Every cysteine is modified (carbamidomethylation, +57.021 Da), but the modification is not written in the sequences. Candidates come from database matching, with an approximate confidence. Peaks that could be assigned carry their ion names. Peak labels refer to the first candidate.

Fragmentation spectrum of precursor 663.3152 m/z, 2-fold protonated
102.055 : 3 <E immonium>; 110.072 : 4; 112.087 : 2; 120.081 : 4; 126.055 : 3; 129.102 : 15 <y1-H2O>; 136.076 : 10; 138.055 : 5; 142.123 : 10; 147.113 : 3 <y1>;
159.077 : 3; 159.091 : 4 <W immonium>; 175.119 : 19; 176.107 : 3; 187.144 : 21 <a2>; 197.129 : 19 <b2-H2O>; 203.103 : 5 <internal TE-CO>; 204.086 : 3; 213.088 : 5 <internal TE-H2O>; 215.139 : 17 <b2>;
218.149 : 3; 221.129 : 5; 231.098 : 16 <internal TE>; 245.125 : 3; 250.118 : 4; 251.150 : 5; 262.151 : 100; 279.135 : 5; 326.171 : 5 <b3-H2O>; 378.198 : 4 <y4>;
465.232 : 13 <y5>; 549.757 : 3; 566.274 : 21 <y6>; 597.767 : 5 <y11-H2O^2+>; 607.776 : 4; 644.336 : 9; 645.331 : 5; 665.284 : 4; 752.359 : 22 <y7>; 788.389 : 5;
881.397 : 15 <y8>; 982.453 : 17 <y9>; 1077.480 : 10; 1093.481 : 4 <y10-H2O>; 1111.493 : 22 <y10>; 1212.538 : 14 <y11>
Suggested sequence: ITETEWTSGSSK [99%]
Elemental formula: C56H88N14O23; Calculated monoisotopic mass: 1324.6147 Da; Error: +0.9 ppm; Matched intensity: 52%; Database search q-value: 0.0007; From protein: Lamina-associated polypeptide 2, isoforms beta/gamma (TMPO, P42167); Protein's organism: Homo sapiens; Observed mass: 1324.616 Da; Termini: one end was not made by the enzyme; Order not fixed by the main ion series: G9-S11

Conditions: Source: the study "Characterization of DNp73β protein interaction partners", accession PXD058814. Taxon: Homo sapiens. Conditions of this sample: strain: Saos-2; material: cells; genotype: adenoviral overexpression of DNp73beta; extract: co-immunoprecipitate. enzyme=trypsin. The measurements used Q Exactive HF as the mass spectrometer and HCD for fragmentation.